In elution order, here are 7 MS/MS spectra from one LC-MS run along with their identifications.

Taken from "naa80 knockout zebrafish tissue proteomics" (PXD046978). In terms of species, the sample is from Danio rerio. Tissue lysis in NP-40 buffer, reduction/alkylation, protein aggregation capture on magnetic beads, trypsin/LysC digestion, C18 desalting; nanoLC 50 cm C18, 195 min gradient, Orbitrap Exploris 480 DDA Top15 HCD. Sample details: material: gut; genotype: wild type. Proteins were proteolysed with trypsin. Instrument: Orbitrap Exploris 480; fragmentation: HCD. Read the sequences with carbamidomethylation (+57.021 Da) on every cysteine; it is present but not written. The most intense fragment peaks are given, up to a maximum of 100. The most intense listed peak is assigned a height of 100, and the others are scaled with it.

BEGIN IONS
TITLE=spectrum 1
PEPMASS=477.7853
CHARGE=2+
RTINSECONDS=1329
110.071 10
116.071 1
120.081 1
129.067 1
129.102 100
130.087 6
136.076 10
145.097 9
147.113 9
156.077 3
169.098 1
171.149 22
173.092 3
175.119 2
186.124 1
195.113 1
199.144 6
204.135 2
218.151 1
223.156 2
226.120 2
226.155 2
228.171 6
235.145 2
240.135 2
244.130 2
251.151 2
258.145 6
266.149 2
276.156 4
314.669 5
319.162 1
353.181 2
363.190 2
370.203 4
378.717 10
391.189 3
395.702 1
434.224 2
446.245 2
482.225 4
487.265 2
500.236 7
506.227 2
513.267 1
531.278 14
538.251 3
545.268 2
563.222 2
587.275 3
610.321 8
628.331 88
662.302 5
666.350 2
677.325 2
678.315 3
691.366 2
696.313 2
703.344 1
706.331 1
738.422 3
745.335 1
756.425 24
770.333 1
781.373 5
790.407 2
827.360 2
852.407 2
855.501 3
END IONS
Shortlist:
- VVKPPASEK (confidence 99%)
Peak assignments: y1-H2O 129.102; y1-NH3 130.087; y1 147.113; internal PA 169.098; a2 171.149; internal PP 195.113; b2 199.144; b4-NH3++ 204.135; internal KP 226.155; internal VK 228.171; y2-H2O 258.145; internal PPA 266.149; y2 276.156; y6++ 314.669; internal PPAS 353.181; y3 363.190; y7-NH3++ 370.203; y7++ 378.717; y4 434.224; internal PPASE 482.225; y5-H2O 513.267; y5 531.278; y6-H2O 610.321; y6 628.331; y7-H2O 738.422; y7 756.425; y8 855.501

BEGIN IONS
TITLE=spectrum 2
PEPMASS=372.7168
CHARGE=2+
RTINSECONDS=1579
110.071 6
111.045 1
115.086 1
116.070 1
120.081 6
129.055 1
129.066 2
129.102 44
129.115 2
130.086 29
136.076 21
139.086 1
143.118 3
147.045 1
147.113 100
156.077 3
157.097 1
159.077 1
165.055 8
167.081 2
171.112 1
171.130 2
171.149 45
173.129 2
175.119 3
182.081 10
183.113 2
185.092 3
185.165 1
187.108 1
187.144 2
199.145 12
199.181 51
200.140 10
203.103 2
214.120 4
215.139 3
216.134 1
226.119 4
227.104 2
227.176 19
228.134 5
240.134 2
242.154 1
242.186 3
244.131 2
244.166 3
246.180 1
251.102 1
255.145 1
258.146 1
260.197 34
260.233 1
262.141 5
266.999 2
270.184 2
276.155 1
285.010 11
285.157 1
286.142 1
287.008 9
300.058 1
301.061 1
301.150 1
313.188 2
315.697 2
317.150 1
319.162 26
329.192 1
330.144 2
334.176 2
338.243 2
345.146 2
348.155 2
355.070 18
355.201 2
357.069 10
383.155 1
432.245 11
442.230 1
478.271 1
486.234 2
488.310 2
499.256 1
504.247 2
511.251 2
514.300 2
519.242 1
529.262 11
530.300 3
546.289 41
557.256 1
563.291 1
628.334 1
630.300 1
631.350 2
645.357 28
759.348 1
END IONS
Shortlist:
- VVNIGDK (confidence 99%)
Peak assignments: y1-H2O 129.102; y1-NH3 130.086; internal IG-CO 143.118; y1 147.113; internal IG 171.112; a2 171.149; b2 199.145; internal NI-CO 200.140; internal VN 214.120; internal NI 228.134; y2-H2O 244.131; y2 262.141; internal NIG 285.157; internal IGD 286.142; y3-H2O 301.150; b3 313.188; y3 319.162; y4 432.245; y5-NH3 529.262; y5 546.289; y6-NH3 628.334; y6 645.357

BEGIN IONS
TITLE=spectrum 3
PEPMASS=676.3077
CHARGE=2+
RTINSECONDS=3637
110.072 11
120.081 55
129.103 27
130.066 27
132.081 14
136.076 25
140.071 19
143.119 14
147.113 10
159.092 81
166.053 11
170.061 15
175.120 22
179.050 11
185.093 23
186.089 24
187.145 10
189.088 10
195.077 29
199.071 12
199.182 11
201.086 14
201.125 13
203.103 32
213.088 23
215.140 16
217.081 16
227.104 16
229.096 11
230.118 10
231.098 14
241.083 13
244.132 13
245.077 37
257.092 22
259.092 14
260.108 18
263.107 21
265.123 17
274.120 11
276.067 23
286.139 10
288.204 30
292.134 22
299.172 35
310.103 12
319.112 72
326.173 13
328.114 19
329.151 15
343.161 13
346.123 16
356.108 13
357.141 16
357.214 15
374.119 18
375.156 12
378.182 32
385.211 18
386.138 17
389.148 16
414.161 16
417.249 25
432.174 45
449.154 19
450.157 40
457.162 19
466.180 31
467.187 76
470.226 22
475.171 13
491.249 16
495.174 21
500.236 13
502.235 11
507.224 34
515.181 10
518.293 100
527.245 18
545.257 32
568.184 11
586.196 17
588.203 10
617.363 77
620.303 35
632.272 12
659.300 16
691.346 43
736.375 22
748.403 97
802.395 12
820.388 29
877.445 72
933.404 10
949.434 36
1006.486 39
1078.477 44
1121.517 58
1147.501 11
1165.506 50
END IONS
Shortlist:
- ETDEEMVTEIR (confidence 99%)
Peak assignments: y1 175.120; a2 203.103; b2-H2O 213.088; b2 231.098; y2 288.204; b3-H2O 328.114; b3 346.123; internal DEE-H2O 356.108; internal DEE 374.119; y3 417.249; b4-H2O 457.162; b4 475.171; y4 518.293; b5-H2O 586.196; y5 617.363; y6 748.403; y7 877.445; y8 1006.486; y9 1121.517

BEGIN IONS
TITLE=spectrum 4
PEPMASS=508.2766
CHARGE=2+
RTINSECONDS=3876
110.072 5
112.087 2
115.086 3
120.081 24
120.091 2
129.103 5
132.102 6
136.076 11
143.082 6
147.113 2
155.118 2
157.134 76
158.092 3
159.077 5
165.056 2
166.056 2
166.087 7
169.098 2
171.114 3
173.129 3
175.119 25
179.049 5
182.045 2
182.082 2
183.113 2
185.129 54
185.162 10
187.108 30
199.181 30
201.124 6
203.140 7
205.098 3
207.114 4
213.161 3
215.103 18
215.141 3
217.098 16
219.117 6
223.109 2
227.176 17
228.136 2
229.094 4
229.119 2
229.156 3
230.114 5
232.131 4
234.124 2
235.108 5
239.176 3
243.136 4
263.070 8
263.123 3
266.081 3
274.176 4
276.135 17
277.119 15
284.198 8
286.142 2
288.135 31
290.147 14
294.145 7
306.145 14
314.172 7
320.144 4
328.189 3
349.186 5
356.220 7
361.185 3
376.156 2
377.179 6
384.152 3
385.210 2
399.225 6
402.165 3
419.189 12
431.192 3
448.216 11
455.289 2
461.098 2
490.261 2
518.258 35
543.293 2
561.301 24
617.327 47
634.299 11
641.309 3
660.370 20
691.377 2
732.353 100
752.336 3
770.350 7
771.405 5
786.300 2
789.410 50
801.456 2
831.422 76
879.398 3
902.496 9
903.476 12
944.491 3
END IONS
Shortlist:
- ALVDVVEDR (confidence 99%)
Peak assignments: immonium R-NH3 112.087; a2 157.134; y1-NH3 158.092; y1 175.119; b2 185.129; internal VD-CO 187.108; internal VE-CO 201.124; internal LV 213.161; internal VD 215.103; internal VE 229.119; b3 284.198; y2 290.147; internal VDV 314.172; internal LVD 328.189; b4 399.225; y3-NH3 402.165; y3 419.189; y4 518.258; y5 617.327; y6 732.353; y7 831.422

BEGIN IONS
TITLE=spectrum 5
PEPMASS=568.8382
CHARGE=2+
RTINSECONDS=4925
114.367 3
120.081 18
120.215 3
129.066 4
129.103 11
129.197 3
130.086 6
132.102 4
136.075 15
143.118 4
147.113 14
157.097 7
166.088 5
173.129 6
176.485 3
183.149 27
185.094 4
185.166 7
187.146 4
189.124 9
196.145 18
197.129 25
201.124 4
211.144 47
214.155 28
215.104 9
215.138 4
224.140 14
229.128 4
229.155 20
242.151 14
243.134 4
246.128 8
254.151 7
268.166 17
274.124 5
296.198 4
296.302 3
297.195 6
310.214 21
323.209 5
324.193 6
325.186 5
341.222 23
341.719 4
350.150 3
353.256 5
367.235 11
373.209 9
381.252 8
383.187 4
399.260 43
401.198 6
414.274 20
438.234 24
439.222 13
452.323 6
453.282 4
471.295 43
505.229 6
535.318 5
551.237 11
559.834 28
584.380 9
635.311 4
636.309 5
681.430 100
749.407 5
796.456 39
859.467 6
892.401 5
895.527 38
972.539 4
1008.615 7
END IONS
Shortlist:
- QLVDPLGPGLK (confidence 99%)
Peak assignments: y1-H2O 129.103; y1-NH3 130.086; y1 147.113; internal PL-CO 183.149; internal PL 211.144; a2 214.155; internal VD 215.104; b2-H2O 224.140; b2 242.151; internal PLG 268.166; b3-H2O 323.209; b3-NH3 324.193; internal LGPG 325.186; b3 341.222; y4 414.274; b4-H2O 438.234; b4-NH3 439.222; y5 471.295; prec-H2O++ 559.834; y6 584.380; y7 681.430; y8 796.456; b9-H2O 859.467; y9 895.527; y10 1008.615

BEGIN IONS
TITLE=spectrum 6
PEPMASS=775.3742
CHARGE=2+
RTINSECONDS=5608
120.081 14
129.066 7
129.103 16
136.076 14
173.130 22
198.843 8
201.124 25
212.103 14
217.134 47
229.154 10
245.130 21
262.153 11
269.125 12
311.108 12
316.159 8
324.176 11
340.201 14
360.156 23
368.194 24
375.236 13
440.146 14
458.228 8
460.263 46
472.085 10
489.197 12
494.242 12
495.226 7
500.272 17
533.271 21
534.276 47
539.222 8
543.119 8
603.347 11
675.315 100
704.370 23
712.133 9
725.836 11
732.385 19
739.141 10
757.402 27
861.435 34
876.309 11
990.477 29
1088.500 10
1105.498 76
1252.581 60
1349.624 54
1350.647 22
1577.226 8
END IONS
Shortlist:
- VTPFDEEEEVISR (confidence 99%)
Peak assignments: immonium F 120.081; a2 173.130; b2 201.124; internal PF-CO 217.134; internal PF 245.130; y2 262.153; internal PFD 360.156; y3 375.236; internal PFDE 489.197; y5 603.347; y11++ 675.315; y12++ 725.836; y6 732.385; y7 861.435; y8 990.477; y9 1105.498; y10 1252.581; y11 1349.624

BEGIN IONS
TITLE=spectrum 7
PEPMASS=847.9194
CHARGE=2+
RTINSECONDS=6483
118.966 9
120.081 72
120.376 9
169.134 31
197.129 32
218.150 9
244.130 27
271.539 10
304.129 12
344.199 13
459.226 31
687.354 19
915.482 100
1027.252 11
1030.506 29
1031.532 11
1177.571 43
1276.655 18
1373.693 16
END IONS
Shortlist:
- SSFPVFDPATGEEIAK (confidence 90%)
Peak assignments: immonium F 120.081; internal PV-CO 169.134; internal PV 197.129; y2 218.150; b3-H2O 304.129; internal FPV 344.199; internal PVFD 459.226; y13++ 687.354; y9 915.482; y10 1030.506; y11 1177.571; y12 1276.655; y13 1373.693